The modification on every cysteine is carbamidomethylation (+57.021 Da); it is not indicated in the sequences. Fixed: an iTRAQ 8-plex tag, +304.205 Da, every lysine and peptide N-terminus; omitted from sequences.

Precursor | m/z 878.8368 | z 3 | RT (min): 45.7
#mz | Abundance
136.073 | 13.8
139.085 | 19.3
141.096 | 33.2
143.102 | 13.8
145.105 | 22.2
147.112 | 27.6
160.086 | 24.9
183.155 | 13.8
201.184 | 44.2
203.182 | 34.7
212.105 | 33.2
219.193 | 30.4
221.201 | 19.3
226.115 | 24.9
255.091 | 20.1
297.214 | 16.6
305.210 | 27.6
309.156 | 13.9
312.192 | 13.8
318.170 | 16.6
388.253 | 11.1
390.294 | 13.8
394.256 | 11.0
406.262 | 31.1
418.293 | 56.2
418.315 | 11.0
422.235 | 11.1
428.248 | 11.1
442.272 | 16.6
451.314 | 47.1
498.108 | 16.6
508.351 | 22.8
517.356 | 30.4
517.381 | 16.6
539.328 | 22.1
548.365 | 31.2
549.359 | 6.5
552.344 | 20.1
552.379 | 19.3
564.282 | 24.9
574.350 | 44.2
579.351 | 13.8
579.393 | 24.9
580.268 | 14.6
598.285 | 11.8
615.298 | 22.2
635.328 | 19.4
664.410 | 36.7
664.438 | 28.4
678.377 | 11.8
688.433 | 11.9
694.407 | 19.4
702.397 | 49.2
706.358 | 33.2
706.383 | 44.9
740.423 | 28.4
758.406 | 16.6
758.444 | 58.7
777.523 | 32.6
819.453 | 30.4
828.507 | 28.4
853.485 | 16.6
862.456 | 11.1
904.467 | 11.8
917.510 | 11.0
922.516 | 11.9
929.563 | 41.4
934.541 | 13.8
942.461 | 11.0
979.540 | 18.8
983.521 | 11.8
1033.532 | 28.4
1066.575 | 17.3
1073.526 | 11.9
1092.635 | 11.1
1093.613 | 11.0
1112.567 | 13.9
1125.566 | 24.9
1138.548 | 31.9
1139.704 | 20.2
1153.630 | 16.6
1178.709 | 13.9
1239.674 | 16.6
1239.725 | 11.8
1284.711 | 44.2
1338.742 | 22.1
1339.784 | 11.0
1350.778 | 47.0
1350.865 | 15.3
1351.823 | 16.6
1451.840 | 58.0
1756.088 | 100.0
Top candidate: TPAPSPQTSLPNPITYLTK
Confidence: 0.90
Lower-ranked matches: none
Modified residues: only the fixed ones
Error: -0.2 ppm
Bonds covered: 8 of 18
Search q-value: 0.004
Protein match: NADH dehydrogenase [ubiquinone] 1 beta subcomplex subunit 10 (Ndufb10, Q9DCS9)
Residues: 17-35
Taxon: Mus musculus
Measured neutral mass: 2633.489 Da
Residues whose order the peaks leave open: P2-A3, P4-S5, P6-L10, P11-N12, P13-I14, Y16-T18
Annotated peaks:
* 451.314 = y1 +K
* 828.507 = y4 +YLT
* 929.563 = y5 +T
* 1139.704 = y7 +PI
* 1350.778 = y9 +PN
* 406.262 = b1 +T
* 574.350 = b3 +PA
* 758.444 = b5 +PS
* 1284.711 = b10
* 740.423 = b5-H2O
* 1066.575 = b8-H2O
* 1153.630 = b9-H2O
* 309.156 = internal PNP
* 312.192 = internal PIT
* 598.285 = internal PSPQTS
* 136.073 = Y immonium
* 305.210 = intact tag

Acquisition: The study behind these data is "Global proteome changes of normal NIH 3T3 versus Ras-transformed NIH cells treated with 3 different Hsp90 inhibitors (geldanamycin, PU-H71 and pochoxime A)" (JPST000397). The specimen is from Mus musculus. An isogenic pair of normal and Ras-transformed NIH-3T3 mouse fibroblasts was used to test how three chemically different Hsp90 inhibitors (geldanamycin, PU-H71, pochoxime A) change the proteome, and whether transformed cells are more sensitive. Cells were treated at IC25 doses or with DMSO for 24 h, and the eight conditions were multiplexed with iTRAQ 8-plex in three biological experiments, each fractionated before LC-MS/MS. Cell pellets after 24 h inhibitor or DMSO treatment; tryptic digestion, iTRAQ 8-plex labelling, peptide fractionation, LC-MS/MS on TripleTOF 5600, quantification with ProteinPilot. Sample conditions: material: cultured fibroblast cells; time: 24 h treatment; medium: DMEM with 10% fetal bovine serum; mixed in run: normal NIH-3T3 and Ras-transformed NIH-3T3 cells treated with vehicle (DMSO), geldanamycin, PU-H71 or pochoxime A. Digestion enzyme: trypsin. Analysis was carried out on TripleTOF 5600.